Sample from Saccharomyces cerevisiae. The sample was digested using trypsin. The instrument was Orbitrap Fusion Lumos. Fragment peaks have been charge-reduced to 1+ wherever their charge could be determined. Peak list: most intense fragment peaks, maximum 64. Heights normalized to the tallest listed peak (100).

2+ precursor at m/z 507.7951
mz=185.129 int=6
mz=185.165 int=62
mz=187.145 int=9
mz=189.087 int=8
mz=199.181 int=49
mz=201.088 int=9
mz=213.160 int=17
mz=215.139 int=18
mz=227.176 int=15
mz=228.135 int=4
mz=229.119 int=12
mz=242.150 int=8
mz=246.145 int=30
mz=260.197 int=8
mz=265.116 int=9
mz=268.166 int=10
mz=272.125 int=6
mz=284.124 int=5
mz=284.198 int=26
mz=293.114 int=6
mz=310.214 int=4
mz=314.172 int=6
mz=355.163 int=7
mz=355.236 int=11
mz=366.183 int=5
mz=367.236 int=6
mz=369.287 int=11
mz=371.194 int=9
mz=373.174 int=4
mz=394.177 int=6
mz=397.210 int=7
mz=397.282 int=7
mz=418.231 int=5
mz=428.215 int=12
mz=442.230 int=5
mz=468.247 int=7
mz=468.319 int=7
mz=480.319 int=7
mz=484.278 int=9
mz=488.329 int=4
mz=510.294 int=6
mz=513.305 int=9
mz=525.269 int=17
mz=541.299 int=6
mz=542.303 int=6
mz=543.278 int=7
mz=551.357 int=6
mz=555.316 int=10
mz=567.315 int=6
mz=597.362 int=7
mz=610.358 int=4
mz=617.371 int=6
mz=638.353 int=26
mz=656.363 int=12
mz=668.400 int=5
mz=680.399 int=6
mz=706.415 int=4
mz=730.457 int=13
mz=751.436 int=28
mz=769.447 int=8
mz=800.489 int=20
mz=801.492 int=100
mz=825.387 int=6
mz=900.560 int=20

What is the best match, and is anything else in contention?
  LIGIAEATLN (confidence 99%)

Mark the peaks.
ion	m/z
y2	246.15
y4	418.23
b2	227.18
b3	284.20
b4	397.28
b5	468.32
b6	597.36
b7	668.40
b8	769.45
y2-18	228.14
y2-17	229.12
b8-18	751.44
a2	199.18
a4	369.29
internal-GIA	242.15
internal-AEA	272.13
internal-IAE	314.17
internal-IGIA	355.24
internal-GIAE	371.19
internal-AEAT	373.17

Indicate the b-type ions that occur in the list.
b2, b3, b4, b5, b6, b7 and b8.

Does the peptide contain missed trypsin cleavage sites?
Count: 0.

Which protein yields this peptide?
Protein transport protein SEC31 (SEC31, P38968), residues 1264 to 1273.